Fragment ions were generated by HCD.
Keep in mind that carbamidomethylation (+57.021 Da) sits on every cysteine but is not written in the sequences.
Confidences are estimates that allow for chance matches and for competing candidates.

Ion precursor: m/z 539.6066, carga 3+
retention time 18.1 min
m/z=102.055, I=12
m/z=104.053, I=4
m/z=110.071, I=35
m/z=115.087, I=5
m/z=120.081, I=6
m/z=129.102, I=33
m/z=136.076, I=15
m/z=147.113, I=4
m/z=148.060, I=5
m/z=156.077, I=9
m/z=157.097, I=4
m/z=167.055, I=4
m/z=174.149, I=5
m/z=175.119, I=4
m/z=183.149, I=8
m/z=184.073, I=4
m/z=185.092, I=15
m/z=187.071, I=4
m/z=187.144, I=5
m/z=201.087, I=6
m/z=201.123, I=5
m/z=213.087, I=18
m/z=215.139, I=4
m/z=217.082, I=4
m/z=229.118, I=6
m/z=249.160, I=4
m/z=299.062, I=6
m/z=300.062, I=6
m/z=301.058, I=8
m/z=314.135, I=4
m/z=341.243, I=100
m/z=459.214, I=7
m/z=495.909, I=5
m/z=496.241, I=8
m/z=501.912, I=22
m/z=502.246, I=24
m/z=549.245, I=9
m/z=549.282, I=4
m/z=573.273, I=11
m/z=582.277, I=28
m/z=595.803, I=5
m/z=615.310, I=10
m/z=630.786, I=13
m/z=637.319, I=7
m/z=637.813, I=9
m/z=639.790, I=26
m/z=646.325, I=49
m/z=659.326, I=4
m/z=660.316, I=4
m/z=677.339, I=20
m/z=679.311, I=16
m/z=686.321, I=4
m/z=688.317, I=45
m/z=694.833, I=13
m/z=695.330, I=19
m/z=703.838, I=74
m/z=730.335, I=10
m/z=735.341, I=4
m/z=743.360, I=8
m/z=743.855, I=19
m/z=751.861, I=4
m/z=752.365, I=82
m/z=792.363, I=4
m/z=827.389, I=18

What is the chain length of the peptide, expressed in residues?
It contains 13 residues.

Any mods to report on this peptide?
The answer is no.

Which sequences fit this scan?
IPDTLREDQMRDK
P(correct): 99%

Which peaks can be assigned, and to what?
y1 147.113, y4 549.282, y5 677.339, y6 792.363, y9^2 595.803, y10^2 646.325, y11^2 703.838, y12^2 752.365, y12^3 501.912, y1-H2O 129.102, y5-H2O 659.326, y5-NH3 660.316, y10-H2O^2 637.319, y10-NH3^2 637.813, y11-H2O^2 694.833, y11-NH3^2 695.330, y12-H2O^2 743.360, y12-NH3^2 743.855, a2 183.149, internal PDT 314.135, immonium E 102.055, immonium M 104.053, y12^3+i 502.246